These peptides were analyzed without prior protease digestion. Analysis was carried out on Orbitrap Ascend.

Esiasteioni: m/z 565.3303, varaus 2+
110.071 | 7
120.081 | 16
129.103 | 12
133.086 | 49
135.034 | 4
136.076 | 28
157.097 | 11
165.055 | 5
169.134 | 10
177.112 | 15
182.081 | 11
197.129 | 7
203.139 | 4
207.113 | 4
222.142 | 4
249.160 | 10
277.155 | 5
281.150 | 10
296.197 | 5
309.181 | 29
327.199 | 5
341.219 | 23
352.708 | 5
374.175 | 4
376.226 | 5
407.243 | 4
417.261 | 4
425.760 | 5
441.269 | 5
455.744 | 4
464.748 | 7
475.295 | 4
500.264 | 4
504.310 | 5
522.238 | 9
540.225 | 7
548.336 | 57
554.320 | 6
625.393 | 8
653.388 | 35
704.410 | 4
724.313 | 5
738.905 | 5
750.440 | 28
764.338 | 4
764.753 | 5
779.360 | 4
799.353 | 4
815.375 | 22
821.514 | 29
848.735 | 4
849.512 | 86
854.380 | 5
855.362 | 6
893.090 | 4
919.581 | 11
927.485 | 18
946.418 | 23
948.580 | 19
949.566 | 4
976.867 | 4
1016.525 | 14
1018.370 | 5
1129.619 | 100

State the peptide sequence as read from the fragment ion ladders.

The precursor at m/z 565.3303 with charge 2+ has a neutral mass of 1128.646 Da.

b ladder from the N-terminus, baseline proton = 1.007:
b? 417.261: +416.254 = an unread stretch
b? 554.320: +137.059 = H
b? 653.388: +99.068 = V
b? 750.440: +97.052 = P
b? 849.512: +99.072 = V
b? 948.580: +99.068 = V
MH+ less water exceeds the last b ion by 163.06, corresponding to Y

That gives [416.254 Da]HVPVVY; these steps do not settle the rest.

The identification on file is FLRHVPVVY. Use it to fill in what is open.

FLR weighs 416.254, for the gap of 416.254.
Calculated mass 1128.644 Da; observed 1128.646 Da.

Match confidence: firm
Marked peaks: 849.512 (b7+); 653.388 (b5+); 821.514 (a7+); 750.440 (b6+); 136.076 (immonium Y); 948.580 (b8+); 120.081 (immonium F); 182.081 (y1+); 281.150 (y2+); 625.393 (a5+); 110.071 (immonium H); 554.320 (b4+); 296.197 (internal VPV); 327.199 (b5++); 417.261 (b3+)